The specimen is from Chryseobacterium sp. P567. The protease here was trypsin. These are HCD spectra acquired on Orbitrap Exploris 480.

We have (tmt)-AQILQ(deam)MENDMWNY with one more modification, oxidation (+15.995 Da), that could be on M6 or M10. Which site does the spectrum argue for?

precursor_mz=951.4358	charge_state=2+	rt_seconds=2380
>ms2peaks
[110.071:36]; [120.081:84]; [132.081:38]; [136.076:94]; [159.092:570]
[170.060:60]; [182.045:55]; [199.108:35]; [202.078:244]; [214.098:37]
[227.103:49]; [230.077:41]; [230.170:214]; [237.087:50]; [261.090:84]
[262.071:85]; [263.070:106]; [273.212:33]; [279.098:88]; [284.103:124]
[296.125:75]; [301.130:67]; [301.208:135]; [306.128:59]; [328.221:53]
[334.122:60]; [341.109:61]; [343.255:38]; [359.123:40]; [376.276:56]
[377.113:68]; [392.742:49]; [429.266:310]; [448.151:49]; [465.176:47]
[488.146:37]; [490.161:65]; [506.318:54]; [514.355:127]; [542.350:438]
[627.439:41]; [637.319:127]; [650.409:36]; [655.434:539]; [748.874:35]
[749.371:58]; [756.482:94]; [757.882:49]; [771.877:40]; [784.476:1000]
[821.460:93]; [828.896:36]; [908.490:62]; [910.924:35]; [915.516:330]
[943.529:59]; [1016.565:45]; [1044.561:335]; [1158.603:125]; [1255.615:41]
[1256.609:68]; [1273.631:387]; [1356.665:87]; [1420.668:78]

The modification is on M10: (tmt)-AQILQ(deam)MENDM(ox)WNY. Compatible with b6+ at 915.516, b7+ at 1044.561 and b9+ at 1273.631: M10. Not compatible: M6.

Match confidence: 99%
Peak identities:
  136.076 immonium Y
  159.092 immonium W
  230.077 internal ND
  230.170 cleaved tag
  261.090 internal Q(deam)M
  263.070 internal DM(ox)
  273.212 a1+
  279.098 y2-NH3+
  296.125 y2+
  301.130 internal WN
  301.208 b1+
  306.128 internal M(ox)W-CO
  334.122 internal M(ox)W
  341.109 internal END-H2O
  359.123 internal END
  377.113 internal NDM(ox)
  429.266 b2+
  465.176 y3-NH3+
  490.161 internal MEND
  514.355 a3+
  542.350 b3+
  627.439 a4+
  655.434 b4+
  756.482 a5+
  784.476 b5+
  915.516 b6+
  1016.565 a7+
  1044.561 b7+
  1158.603 b8+
  1255.615 b9-H2O+
  1256.609 b9-NH3+
  1273.631 b9+
  1356.665 b10-CH4SO+
  1420.668 b10+